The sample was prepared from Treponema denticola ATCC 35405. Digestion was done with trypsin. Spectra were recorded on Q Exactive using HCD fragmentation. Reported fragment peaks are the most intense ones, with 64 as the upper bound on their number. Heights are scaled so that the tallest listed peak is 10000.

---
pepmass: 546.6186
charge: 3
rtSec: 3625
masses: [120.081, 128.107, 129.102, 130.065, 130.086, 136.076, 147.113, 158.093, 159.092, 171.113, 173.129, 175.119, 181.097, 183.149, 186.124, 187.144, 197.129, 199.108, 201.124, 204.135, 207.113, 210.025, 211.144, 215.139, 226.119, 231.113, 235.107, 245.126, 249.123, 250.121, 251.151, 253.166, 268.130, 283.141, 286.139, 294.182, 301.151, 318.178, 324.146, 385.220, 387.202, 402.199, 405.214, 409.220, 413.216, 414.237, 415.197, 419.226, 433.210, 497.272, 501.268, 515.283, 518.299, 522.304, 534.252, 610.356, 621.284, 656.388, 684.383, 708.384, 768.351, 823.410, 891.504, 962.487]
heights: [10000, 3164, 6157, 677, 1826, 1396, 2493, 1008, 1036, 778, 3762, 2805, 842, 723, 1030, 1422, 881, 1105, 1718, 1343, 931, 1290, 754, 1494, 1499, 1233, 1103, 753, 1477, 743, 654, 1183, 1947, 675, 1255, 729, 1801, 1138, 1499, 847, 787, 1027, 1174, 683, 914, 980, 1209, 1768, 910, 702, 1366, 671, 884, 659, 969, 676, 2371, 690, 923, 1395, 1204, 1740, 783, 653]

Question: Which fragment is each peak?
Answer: y1 (147.113); y2 (204.135); y3 (318.178); y4 (419.226); y5 (534.252); y6 (621.284); y7 (768.351); b2 (186.124); b3 (301.151); b4 (414.237); y1-H2O (129.102); y1-NH3 (130.086); y4-NH3 (402.199); b3-H2O (283.141); b4-NH3^2+ (199.108); b6-H2O (610.356); imm F (120.081)

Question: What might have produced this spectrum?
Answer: GKDIITLEFSDTNGK
Chance of being right: 0.95